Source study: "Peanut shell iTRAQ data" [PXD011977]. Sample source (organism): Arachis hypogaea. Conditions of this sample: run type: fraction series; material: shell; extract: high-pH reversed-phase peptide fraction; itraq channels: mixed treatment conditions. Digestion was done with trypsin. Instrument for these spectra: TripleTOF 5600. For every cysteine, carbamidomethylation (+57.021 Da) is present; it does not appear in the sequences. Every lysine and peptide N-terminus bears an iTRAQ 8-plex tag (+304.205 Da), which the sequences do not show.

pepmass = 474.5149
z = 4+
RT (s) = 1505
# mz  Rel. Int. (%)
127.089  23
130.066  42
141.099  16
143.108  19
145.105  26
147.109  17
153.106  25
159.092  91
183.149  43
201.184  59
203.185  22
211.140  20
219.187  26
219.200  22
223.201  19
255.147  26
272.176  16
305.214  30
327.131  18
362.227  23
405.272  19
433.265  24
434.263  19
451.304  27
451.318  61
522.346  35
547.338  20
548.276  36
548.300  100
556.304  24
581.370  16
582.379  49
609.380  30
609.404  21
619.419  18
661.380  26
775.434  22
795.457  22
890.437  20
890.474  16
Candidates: {"GADLNDPLWSAK": "almost certain"}
Mods: only the fixed ones
Chemical formula: C71[13C]14H135N21[15N]2O25
Matched intensity: 44%
Bond coverage: 10 of 11
Residues the ladder does not order: P7-L8
Peak assignments:
159.092,immonium W
305.214,intact tag
327.131,int NDP
362.227,b1
405.272,a2
433.265,b2
451.318,y1
522.346,y2
548.300,b3
609.380,y3
661.380,b4
775.434,b5
795.457,y4
890.437,b6